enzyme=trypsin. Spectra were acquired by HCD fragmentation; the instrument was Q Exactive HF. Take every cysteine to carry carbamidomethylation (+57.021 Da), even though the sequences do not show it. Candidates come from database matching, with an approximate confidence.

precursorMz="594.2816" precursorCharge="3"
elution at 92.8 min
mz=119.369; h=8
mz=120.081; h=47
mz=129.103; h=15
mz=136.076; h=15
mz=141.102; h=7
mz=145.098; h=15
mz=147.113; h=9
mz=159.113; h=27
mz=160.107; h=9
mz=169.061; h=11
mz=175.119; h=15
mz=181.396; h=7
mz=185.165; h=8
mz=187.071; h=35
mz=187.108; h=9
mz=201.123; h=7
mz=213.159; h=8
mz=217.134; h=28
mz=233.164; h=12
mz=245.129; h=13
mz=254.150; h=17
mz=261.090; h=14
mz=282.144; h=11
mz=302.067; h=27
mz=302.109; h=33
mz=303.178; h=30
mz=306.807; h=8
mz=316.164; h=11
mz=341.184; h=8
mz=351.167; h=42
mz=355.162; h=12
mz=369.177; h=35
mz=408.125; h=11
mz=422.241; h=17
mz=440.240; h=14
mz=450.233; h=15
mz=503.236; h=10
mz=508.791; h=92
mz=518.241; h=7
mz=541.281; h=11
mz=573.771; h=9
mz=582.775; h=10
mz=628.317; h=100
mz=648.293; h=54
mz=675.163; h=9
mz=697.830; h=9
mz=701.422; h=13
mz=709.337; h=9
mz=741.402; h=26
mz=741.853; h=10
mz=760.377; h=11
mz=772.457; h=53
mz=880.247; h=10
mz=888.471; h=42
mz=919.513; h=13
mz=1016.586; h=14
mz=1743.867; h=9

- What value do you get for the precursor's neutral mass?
  1779.823 Da, calculated as (m/z − 1.00728) × 3.

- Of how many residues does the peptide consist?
  It contains 16 residues.

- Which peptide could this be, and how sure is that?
  1. EGLSVMEM[Oxidation]FISTHGAR: fairly high
2. EGLSVM[Oxidation]EMFISTHGAR: very low
Positional isomers that this scan does not fully resolve.

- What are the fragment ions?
  y1: 175.12
y3: 303.18
y4: 440.24
y5: 541.28
y6: 628.32
y7: 741.40
y8: 888.47
y10++: 582.78
y11++: 648.29
y12++: 697.83
b2: 187.07
y10-H2O++: 573.77
b2-H2O: 169.06
b3-H2O: 282.14
b4-H2O: 369.18
int. SV-CO: 159.11
int. SV: 187.11
int. LS: 201.12
int. ME: 261.09
int. MEM[Oxidation]: 408.13
F immonium: 120.08

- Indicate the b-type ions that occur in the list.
  b2.

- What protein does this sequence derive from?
  DNA-directed RNA polymerase subunit beta' (rpoC, A0A3S6QT32, Liquorilactobacillus nagelii), residues 771 to 786 (shared; other genes: 1).

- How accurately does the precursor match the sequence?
  The calculated m/z is 594.2834, so the error is -3.0 ppm.

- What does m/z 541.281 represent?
  Ion: y5. m/z: 541.281. Corresponds to the last 5 residues (THGAR), charge 1+.